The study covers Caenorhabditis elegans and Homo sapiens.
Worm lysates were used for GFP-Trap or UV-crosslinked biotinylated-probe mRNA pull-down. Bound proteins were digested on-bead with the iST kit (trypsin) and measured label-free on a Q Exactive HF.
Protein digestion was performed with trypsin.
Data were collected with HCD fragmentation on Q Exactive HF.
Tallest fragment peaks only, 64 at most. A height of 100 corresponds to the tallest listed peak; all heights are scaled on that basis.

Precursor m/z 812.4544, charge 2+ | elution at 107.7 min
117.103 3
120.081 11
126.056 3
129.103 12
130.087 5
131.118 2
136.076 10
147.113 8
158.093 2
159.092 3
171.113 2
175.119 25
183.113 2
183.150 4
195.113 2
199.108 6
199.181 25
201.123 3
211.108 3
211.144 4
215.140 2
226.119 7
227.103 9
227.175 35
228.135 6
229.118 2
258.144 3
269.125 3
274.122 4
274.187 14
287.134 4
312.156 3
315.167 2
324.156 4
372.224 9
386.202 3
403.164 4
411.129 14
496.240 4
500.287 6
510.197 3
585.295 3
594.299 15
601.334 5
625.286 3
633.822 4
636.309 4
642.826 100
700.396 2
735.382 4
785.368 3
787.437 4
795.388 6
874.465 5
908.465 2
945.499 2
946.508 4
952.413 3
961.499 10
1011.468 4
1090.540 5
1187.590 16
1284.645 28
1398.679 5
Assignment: IIIPPESSSVTPEVR
Certainty: 0.99
Close rivals: none
Mods: none; Chemical formula: C72H122N18O24; Theoretical neutral mass: 1622.8879 Da; Mass error: +3.9 ppm; Backbone bonds with an ion: 12 of 14; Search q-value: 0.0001; Source protein: IntraMembrane Protease (IMPAS) family (imp-3, A0A0K3AUD2); Residues: 200-214; Protein's organism: Caenorhabditis elegans
Ions assigned: {"y1": 175.119, "y2": 274.187, "y4": 500.287, "y5": 601.334, "y6": 700.396, "y7": 787.437, "y8": 874.465, "y9": 961.499, "y10": 1090.540, "y11": 1187.590, "y11 2+": 594.299, "y12": 1284.645, "y12 2+": 642.826, "b2": 227.175, "y1-NH3": 158.093, "y3-NH3": 386.202, "y11-H2O 2+": 585.295, "y12-H2O 2+": 633.822, "a2": 199.181, "int. TP-CO": 171.113, "int. VT-H2O": 183.113, "int. IP-CO": 183.150, "int. PP": 195.113, "int. TP": 199.108, "int. VT": 201.123, "int. EV-H2O": 211.108, "int. IP": 211.144, "int. PE": 227.103, "int. EV": 229.118, "int. PPE": 324.156}